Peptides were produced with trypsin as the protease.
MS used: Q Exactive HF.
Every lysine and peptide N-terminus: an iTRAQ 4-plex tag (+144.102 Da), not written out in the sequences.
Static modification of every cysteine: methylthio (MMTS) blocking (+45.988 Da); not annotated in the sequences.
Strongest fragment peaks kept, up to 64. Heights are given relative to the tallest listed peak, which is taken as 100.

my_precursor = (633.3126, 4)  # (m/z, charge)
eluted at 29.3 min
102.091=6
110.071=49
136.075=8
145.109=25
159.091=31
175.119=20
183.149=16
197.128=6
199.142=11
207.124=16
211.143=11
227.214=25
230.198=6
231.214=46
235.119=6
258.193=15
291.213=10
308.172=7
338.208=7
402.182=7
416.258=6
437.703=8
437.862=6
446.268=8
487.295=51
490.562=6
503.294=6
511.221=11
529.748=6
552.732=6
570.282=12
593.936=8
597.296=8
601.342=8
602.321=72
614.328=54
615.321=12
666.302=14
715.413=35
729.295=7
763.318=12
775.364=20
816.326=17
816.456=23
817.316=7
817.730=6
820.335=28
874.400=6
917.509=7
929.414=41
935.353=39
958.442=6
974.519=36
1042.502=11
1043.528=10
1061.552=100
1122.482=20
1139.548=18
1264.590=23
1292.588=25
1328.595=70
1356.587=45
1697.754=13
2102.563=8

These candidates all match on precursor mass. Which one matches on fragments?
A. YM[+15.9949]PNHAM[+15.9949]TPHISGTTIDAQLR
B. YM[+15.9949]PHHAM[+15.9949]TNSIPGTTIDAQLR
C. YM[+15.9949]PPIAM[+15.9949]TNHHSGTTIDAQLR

A.

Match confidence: near certain, 99%
Assigned peaks: 110.071 is imm(H); 136.075 is imm(Y); 145.109 is tag ion; 175.119 is y(1); 207.124 is internal PH-CO; 235.119 is internal PH; 308.172 is b(1); 402.182 is b(5)^2; 416.258 is y(3); 437.703 is b(6)^2; 487.295 is y(4); 490.562 is b(11)^3; 511.221 is b(7)^2; 552.732 is b(8)-H2O^2; 602.321 is y(5); 666.302 is b(4); 715.413 is y(6); 816.456 is y(7); 874.400 is b(6); 917.509 is y(8); 974.519 is y(9); 1043.528 is y(10)-H2O; 1061.552 is y(10); 1122.482 is b(8); 1292.588 is b(10)-CH4SO; 1328.595 is a(10); 1356.587 is b(10); 1697.754 is b(14)-NH3